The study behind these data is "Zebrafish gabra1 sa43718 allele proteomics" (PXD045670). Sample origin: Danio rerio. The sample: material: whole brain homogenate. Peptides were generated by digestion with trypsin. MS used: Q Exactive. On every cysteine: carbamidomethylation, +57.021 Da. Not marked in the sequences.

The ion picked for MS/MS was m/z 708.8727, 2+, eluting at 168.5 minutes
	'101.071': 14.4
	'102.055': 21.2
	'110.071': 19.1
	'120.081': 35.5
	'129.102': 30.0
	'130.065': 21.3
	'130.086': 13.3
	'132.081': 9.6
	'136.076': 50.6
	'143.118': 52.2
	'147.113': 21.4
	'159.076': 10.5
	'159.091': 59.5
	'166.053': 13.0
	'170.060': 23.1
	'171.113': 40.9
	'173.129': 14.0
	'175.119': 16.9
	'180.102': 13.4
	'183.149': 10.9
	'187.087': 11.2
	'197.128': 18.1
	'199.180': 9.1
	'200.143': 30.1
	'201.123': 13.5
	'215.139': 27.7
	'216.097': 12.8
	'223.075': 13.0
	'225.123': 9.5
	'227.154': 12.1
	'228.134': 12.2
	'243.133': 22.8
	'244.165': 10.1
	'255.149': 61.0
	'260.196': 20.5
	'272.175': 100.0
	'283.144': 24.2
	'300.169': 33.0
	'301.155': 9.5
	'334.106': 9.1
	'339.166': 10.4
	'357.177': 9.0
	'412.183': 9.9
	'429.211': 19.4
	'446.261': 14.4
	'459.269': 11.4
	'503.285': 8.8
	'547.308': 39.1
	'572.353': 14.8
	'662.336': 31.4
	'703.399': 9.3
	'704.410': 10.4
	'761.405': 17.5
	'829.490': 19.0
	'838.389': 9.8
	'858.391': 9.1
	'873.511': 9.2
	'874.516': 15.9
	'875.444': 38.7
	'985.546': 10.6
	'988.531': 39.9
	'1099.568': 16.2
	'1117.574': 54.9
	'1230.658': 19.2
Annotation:
102.055  E immonium
129.102  y1-H2O+
130.086  y1-NH3+
147.113  y1+
159.091  W immonium
260.196  y2+
272.175  a2+
300.169  b2+
339.166  internal ELN-H2O
357.177  internal ELN
429.211  b3+
446.261  y4+
547.308  y5+
662.336  y6+
761.405  y7+
875.444  y8+
988.531  y9+
1099.568  y10-H2O+
1117.574  y10+
1230.658  y11+
Candidate sequences:
1. WLELNVDTGELK [firm, 99%]
Intensity explained: 44% | Source protein: Cadherin-17 precursor (cdh17, A0AB13A8W0) | Stretches of unproven order: G9-E10